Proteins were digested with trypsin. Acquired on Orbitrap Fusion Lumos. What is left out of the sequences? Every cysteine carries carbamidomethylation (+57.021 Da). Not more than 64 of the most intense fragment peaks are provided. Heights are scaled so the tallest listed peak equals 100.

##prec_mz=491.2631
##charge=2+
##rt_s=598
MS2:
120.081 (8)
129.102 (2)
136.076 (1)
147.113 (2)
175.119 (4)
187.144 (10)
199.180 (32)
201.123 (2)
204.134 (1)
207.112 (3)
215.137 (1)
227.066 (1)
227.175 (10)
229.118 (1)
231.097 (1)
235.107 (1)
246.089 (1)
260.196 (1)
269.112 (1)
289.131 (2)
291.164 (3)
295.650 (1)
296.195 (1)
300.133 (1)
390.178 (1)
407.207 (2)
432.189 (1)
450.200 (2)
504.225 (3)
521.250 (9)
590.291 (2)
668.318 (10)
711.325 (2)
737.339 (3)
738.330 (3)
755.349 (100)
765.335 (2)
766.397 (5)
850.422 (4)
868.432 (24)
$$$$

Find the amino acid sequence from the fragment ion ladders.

The 2+ precursor ion, m/z 491.2631, has neutral mass 980.512 Da.

y series, C-terminal end first, starting from the mass of water plus a proton (19.018):
y1 175.119: +156.101 = R
y3 407.207: +232.088 = a gap (could be M + T, in either order)
y4 521.250: +114.043 = N
y5 668.318: +147.068 = F
y6 755.349: +87.031 = S
y7 868.432: +113.083 = L/I
From: last y ion; to: whole peptide (MH+); difference: 113.09 = L/I

The steps fix LLSFN<gap 232.088>R, where a mass stands for residues that they leave open. Each L may be isoleucine.

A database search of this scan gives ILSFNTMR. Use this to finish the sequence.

232.088 Da is TM, whose residues add up to 232.088.
Total: 980.511 Da calculated, 980.512 Da from the precursor.

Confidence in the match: 99%
Marked peaks: 175.119 is y1, 407.207 is y3, 521.250 is y4, 668.318 is y5, 755.349 is y6, 868.432 is y7, 227.175 is b2, 289.131 is y2-NH3, 390.178 is y3-NH3, 504.225 is y4-NH3, 737.339 is y6-H2O, 738.330 is y6-NH3, 850.422 is y7-H2O, 296.195 is b3-H2O, 199.180 is a2, 201.123 is internal-LS, 207.112 is internal-SF-CO, 235.107 is internal-SF, 450.200 is internal-SFNT, 120.081 is imm. F